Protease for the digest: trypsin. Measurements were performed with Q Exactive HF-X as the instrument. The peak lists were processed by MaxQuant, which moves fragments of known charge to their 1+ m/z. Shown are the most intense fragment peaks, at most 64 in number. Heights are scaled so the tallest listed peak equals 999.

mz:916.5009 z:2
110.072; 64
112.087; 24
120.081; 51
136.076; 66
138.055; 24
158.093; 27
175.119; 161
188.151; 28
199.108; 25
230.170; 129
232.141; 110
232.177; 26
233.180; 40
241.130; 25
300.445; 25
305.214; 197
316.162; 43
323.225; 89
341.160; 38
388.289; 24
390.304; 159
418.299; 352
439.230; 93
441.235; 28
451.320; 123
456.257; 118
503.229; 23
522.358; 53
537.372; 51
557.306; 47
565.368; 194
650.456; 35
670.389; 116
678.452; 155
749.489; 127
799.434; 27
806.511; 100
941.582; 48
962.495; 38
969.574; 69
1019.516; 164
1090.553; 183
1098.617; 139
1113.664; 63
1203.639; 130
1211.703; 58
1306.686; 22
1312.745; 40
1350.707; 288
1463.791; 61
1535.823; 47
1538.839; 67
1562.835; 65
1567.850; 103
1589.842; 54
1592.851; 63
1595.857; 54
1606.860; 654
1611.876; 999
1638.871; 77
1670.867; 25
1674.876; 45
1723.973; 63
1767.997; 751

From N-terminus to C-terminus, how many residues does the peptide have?
13 residues in total.

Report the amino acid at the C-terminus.
Arginine, R.

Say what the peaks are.
y1 +R = 175.119; b1 +[+304.2071]-L = 418.299; b2 +F = 565.368; b3 +L = 678.452; b4 +A = 749.489; b5 +G = 806.511; b6 +Y = 969.574; b7 +E = 1098.617; b8 +L = 1211.703; b9 +T = 1312.745; y1-NH3 = 158.093; y4-CH4SO = 456.257; y4-NH3 = 503.229; y5-CH4SO = 557.306; y6-CH4SO = 670.389; y7-CH4SO = 799.434; y8-CH4SO = 962.495; y9-CH4SO = 1019.516; y10-CH4SO = 1090.553; y11-CH4SO = 1203.639; y12-CH4SO = 1350.707; a1 = 390.304; a2 = 537.372; a3 = 650.456; a6 = 941.582; int(ELTP) = 441.235; Imm-R-NH3 = 112.087; Imm-F = 120.081; Imm-Y = 136.076; cleaved tag = 305.214

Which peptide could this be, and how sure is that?
[+304.2071]-LFLAGYELTPTM[+15.9949]R (confident)

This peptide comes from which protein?
Vacuolar protein sorting-associated protein 26B (VPS26B, Q4G0F5), residues 248 to 260.